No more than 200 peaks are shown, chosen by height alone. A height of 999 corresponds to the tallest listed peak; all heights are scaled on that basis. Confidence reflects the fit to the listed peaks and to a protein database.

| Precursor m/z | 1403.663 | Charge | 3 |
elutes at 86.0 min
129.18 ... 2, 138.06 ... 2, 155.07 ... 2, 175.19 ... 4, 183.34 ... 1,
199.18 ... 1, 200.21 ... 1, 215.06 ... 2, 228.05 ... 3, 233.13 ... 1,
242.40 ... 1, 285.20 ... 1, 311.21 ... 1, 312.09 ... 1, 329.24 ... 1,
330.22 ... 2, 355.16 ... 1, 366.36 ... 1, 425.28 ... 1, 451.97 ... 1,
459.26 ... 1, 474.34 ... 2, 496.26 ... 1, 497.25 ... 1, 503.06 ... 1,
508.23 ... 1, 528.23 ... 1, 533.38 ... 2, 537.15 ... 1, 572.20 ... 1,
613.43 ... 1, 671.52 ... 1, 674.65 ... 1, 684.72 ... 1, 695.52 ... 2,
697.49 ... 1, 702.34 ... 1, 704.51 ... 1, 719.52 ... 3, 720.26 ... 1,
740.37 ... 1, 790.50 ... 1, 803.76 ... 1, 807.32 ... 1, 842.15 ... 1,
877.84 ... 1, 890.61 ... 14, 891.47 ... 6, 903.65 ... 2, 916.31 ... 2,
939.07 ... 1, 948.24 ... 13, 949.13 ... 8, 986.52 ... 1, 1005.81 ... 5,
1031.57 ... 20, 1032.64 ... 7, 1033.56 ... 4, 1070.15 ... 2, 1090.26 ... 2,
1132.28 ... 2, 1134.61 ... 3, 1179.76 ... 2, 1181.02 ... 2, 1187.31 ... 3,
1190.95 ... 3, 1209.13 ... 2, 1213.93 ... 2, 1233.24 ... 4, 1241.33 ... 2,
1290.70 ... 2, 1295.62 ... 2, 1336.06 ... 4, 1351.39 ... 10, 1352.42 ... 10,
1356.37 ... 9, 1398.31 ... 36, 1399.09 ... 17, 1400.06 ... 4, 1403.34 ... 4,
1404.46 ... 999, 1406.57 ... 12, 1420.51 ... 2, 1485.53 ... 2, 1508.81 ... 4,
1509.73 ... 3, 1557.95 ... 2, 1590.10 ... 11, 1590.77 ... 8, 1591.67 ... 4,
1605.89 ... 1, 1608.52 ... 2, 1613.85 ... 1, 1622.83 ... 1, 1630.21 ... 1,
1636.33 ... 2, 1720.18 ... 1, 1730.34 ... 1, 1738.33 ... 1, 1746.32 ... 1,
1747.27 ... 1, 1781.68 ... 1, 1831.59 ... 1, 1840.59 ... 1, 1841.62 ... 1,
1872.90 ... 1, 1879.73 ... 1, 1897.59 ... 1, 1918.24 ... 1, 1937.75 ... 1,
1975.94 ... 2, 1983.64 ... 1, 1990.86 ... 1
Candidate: NLTANGVASREEEEISELQEDDRDQFSDQLASVGMLGR, 90%
Mods: none; Formula: C172H278N52O69S; Matched intensity: 9%; Bond coverage: 14 of 37; Protein: Exportin-4 (XPO4, Q9C0E2); Taxon: Homo sapiens
Peak assignments: 175.19 is y1+; 533.38 is y5+; 719.52 is y7+; 790.50 is y8+; 903.65 is y9+; 1031.57 is y10+; 1508.81 is y14+; 890.61 is y16++; 948.24 is y17++; 1005.81 is y18++; 1190.95 is y21++; 228.05 is b2+; 329.24 is b3+; 1613.85 is b15+; 1351.39 is b24++; 1590.10 is b28++; 459.26 is y4-NH3+; 702.34 is y7-NH3+; 1605.89 is y15-H2O+; 311.21 is b3-H2O+; 496.26 is b5-H2O+; 200.21 is a2+; 1032.64 is y10+ iso1; 1509.73 is y14+ iso1

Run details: Sample species: Homo sapiens. The sample: strain: HEK; material: cell lysate; extract: GFP-Trap immunoprecipitation, on-bead trypsin/LysC digest; time: 2 days after transfection. Proteins were cut into peptides with trypsin. The instrument in this experiment was Orbitrap Fusion; ions were fragmented by HCD. Low-resolution MS/MS; allow 0.5 m/z on fragment masses.